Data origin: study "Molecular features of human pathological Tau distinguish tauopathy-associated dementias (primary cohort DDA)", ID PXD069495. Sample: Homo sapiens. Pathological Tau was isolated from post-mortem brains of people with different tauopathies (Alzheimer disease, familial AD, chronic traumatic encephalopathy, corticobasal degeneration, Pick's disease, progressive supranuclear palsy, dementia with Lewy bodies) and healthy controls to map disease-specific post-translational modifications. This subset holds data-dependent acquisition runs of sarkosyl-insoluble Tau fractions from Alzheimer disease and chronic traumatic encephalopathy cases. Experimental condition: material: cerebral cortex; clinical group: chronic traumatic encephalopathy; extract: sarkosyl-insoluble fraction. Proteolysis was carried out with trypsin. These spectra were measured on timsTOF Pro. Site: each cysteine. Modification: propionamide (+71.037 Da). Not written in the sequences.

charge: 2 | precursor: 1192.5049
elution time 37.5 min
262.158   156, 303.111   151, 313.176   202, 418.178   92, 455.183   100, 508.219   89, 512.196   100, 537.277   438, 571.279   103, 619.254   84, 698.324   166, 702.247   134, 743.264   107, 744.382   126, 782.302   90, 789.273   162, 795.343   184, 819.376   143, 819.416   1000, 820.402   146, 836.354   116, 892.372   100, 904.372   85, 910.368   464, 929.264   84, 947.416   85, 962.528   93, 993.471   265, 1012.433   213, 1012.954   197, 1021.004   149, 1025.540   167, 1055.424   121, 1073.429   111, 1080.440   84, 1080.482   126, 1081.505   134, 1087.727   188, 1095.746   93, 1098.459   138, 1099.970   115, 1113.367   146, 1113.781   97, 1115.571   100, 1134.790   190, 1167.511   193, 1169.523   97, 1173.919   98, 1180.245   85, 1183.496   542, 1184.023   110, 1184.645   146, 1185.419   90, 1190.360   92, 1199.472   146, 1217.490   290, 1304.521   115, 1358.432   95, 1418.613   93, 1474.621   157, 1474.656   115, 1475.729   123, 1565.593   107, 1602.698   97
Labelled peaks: 303.111 internal QC; 537.277 y4+; 619.254 b5+; 744.382 y6-H2O+; 782.302 b6+; 819.416 y7+; 892.372 b7-H2O+; 910.368 b7+; 947.416 y16++; 993.471 y8+; 1080.482 y9+; 1098.459 y18++; 1167.511 y10+; 1183.496 p-H2O++; 1199.472 b10-H2O+; 1217.490 b10+; 1304.521 b11+; 1474.621 y13+; 1565.593 b13+; 1602.698 y14+
Top candidate: STQCQYQGSYSSCGPQFQSR
Estimated confidence: very strong
Mods: only the fixed ones
Monoisotopic mass: 2382.9957 Da
Error: -0.2 ppm
Matched intensity: 46%
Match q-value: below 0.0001
Species: Homo sapiens
Precursor neutral mass: 2382.995 Da
Specificity: one end was not made by the enzyme